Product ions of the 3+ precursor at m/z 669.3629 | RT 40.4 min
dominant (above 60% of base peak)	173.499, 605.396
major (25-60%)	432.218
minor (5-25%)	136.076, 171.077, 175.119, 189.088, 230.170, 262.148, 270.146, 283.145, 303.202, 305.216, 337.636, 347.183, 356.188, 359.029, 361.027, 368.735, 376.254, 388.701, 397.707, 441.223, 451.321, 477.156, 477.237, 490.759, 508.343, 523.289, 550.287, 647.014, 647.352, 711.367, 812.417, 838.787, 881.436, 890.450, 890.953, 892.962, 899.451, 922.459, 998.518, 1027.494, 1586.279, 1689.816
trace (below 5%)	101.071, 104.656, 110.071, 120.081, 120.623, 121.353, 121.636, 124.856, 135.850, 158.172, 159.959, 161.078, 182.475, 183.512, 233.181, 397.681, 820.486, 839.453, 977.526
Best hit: [TMTpro]-AM[Oxidation]STTSVTSSQPGK[TMTpro] (near certain, 99%)
PTMs: a TMTpro tag on the N-terminus, oxidation on M2 and a TMTpro tag on K14
Chemical formula: C71[13C]14H146N18[15N]4O30S
Calculated mass: 2005.0647 Da
Error: +1.1 ppm
Share of listed intensity explained: 37%
Bond coverage: 10 of 13
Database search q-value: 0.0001
Protein: Drebrin-like protein (Dbnl, Q62418)
Location: 275-288
Organism: Mus musculus
Observed mass: 2005.067 Da
Stretches of unproven order: S3-T4, T8-S9, S10-Q11
Fragment assignments:
451.32 → y1
508.34 → y2
605.40 → y3
303.20 → y3++
820.49 → y5
376.25 → b1
523.29 → b2
711.37 → b4
812.42 → b5
899.45 → b6
998.52 → b7
881.44 → b6-H2O
101.07 → Imm-Q
305.22 → whole tag

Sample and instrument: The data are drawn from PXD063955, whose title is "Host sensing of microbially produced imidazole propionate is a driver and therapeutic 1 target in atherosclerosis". Sample origin: Mus musculus. Proteins were digested with trypsin. Acquisition: HCD on Orbitrap Fusion.